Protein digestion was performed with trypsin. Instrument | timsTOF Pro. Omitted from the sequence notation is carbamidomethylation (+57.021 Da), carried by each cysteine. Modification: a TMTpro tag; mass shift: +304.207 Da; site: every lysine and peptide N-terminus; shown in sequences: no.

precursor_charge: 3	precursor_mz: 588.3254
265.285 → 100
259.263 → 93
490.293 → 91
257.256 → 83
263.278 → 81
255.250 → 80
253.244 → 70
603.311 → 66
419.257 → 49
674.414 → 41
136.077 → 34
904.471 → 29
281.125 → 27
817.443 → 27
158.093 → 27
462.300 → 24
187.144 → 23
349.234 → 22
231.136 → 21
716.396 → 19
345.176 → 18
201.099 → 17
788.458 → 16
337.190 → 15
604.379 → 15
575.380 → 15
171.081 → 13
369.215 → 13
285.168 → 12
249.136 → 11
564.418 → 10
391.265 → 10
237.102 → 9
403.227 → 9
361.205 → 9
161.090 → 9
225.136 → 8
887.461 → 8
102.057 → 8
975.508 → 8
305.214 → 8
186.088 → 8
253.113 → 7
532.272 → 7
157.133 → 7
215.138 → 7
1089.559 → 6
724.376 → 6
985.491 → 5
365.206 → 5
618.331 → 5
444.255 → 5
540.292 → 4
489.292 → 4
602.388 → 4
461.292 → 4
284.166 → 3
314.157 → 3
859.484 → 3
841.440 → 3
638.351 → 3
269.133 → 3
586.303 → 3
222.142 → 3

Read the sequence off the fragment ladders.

The precursor ion at m/z 588.3254 carries charge 3+, so its neutral mass is 1761.954 Da.

Take water plus a proton (19.018) as the start and read the y series from the C-terminus:
y? 403.227: +384.209 = a gap (residues unknown)
y? 532.272: +129.045 = E
y? 603.311: +71.039 = A
y? 716.396: +113.085 = L/I
y? 817.443: +101.047 = T
y? 904.471: +87.028 = S
y? 975.508: +71.037 = A
y? 1089.559: +114.051 = N
Whole peptide (MH+) minus the last y ion: 673.40 = a gap (residues unknown)

b ions, from the N-terminus, starting at a proton (1.007):
b1 419.257: +418.250 = N with the terminal +304.21
b2 490.293: +71.036 = A
b4 674.414: +184.121 = perhaps A + L/I (order unknown)
b5 788.458: +114.044 = N
b6 859.484: +71.026 = A

The steps fix NA[184.121 Da]NASTLAE[384.209 Da], where a mass stands for residues that they leave open. L is written for L/I.

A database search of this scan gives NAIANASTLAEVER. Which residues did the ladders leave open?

184.121 = IA (calculated 184.121)
384.209 = VER (calculated 384.212)
The peptide's calculated mass is 1761.955 Da.

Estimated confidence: near certain, 99%
Peak assignments: b2 490.293, y5 603.311, b1 419.257, b4 674.414, y8 904.471, y7 817.443, y1-NH3 158.093, a2 462.300, y6 716.396, b5 788.458, a3 575.380, a1 391.265, y3 403.227, y9 975.508, cleaved tag 305.214, y4 532.272, y10 1089.559, b6 859.484